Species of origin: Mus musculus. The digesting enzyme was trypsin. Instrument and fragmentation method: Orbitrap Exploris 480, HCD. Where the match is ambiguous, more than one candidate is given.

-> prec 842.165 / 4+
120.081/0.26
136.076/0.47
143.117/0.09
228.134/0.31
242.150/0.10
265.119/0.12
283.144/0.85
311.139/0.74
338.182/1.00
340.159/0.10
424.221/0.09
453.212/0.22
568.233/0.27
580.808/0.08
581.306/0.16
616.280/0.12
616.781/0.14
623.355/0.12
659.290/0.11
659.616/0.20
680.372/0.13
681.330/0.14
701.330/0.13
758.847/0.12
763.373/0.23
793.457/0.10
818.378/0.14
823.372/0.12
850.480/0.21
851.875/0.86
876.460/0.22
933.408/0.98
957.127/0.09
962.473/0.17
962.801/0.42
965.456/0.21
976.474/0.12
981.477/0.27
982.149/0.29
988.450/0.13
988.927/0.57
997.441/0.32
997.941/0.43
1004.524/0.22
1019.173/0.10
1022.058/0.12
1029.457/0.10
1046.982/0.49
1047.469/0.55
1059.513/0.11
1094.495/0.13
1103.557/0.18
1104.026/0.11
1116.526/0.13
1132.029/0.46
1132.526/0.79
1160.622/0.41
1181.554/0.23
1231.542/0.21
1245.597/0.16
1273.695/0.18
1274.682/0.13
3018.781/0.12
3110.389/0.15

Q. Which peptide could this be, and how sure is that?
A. FYIGPGQIQVGIVQYGEDAVHEFHLN[Deamidated]DYR 99%

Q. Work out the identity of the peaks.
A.
338.18 → y2
453.21 → y3
568.23 → y4
681.33 → y5
818.38 → y6
965.46 → y7
1094.50 → y8
1231.54 → y9
616.28 → y9 2+
701.33 → y11 2+
758.85 → y12 2+
823.37 → y13 2+
851.88 → y14 2+
933.41 → y15 2+
997.44 → y16 2+
1046.98 → y17 2+
1132.03 → y19 2+
1181.55 → y20 2+
1245.60 → y21 2+
962.47 → y25 3+
981.48 → y26 3+
1019.17 → y27 3+
311.14 → b2
424.22 → b3
763.37 → b7
876.46 → b8
1004.52 → b9
1160.62 → b11
1273.70 → b12
988.45 → y16-H2O 2+
988.93 → y16-NH3 2+
283.14 → a2
228.13 → int QV
242.15 → int QI
623.36 → int PGQIQV
120.08 → imm(F)
136.08 → imm(Y)
616.78 → y9 2+ isotope
962.80 → y25 3+ isotope
997.94 → y16 2+ isotope
1132.53 → y19 2+ isotope

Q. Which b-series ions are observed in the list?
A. b2, b3, b7, b8, b9, b11 and b12.

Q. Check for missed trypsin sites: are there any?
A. No site was missed.